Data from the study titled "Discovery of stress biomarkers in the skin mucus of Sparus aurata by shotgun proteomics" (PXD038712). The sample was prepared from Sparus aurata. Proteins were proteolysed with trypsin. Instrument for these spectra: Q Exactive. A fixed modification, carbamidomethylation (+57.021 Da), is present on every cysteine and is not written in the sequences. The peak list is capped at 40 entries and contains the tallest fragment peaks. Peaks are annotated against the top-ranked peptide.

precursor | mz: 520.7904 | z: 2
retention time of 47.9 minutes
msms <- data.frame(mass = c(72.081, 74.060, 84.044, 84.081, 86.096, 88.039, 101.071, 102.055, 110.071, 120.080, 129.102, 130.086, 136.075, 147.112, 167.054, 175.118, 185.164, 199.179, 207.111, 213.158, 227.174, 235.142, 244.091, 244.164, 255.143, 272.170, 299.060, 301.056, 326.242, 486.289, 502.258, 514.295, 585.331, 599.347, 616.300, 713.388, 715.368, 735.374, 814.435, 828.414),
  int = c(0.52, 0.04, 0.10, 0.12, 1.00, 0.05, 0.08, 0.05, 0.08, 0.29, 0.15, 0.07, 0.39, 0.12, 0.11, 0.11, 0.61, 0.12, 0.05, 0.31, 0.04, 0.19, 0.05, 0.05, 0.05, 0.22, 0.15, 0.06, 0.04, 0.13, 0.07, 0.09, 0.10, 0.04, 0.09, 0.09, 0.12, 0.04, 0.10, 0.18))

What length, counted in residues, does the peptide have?
9 residues long.

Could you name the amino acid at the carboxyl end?
The residue is arginine (R).

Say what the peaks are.
ion	m/z
imm(V)	72.081
imm(E-H2O)	84.044
imm(L/I)	86.096
imm(D)	88.039
imm(Q)	101.071
imm(E)	102.055
y1	175.118
a2	185.164
b2	213.158
int(DQ)	244.091
y2-NH3	255.143
y2	272.170
y4	514.295
y5	585.331
y6	713.388
y7	828.414

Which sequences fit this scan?
VLDQALEPR (high, 99%)

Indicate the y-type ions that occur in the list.
y1, y2, y4, y5, y6 and y7.

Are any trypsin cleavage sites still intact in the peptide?
No missed cleavages.

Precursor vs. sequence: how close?
m/z (calc) = 520.7904; error = 0.0 ppm.